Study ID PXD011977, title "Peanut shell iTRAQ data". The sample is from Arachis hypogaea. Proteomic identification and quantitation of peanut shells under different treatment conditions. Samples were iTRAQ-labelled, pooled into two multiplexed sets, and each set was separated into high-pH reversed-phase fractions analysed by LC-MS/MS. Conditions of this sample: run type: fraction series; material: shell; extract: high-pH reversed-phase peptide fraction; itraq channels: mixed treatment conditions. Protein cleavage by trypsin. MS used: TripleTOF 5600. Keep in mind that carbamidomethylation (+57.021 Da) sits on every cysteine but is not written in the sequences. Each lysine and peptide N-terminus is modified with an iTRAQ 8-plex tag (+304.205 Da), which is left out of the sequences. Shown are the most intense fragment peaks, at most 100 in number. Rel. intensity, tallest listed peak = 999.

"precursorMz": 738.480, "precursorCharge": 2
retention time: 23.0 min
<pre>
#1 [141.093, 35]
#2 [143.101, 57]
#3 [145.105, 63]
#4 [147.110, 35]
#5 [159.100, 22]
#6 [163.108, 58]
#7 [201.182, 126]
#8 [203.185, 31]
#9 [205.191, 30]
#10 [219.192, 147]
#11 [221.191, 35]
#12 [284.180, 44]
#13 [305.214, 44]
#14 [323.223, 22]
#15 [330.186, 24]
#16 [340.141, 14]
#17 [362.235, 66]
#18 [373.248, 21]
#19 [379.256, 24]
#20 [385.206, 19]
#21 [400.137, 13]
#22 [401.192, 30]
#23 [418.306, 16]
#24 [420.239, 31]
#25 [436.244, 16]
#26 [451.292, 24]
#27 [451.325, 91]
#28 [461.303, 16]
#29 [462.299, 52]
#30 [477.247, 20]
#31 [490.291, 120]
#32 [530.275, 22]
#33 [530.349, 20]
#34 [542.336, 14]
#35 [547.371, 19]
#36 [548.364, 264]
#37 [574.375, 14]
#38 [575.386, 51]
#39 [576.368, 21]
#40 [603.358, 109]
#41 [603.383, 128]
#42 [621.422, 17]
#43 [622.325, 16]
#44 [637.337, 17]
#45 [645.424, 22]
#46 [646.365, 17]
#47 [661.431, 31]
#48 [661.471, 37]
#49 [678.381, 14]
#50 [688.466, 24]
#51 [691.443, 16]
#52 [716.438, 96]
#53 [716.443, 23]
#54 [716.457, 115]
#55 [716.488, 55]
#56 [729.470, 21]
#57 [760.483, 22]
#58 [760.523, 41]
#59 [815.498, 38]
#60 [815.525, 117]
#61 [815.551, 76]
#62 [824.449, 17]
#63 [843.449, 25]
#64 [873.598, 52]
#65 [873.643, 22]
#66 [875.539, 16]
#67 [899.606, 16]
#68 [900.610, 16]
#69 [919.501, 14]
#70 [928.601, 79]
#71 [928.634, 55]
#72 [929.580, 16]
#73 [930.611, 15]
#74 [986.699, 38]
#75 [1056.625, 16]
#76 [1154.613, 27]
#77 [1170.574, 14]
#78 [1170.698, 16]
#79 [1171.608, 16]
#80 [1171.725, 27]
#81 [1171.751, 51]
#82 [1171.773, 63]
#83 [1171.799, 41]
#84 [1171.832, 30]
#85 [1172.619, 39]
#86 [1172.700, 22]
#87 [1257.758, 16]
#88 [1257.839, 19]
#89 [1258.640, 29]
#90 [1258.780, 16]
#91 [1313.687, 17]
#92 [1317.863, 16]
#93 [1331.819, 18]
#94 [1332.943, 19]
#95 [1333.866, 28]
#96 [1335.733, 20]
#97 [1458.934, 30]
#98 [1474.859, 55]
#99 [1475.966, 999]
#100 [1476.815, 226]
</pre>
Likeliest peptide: GQLIVLPK
Estimated confidence: firm, 99%
Other possibilities: none found
Modified residues: only the fixed ones; Elemental formula: C55[13C]14H122N16[15N]2O16; Share of listed intensity explained: 45%; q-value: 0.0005; Precursor neutral mass: 1474.945 Da; Stretches of unproven order: none
Peak assignments: [(305.21, "whole tag"), (362.24, "b1"), (451.33, "y1"), (462.30, "a2"), (490.29, "b2"), (548.36, "y2"), (575.39, "a3"), (603.38, "b3"), (688.47, "a4"), (716.46, "b4"), (760.52, "y4"), (815.53, "b5"), (873.60, "y5"), (900.61, "a6"), (928.60, "b6"), (986.70, "y6"), (1475.97, "parent")]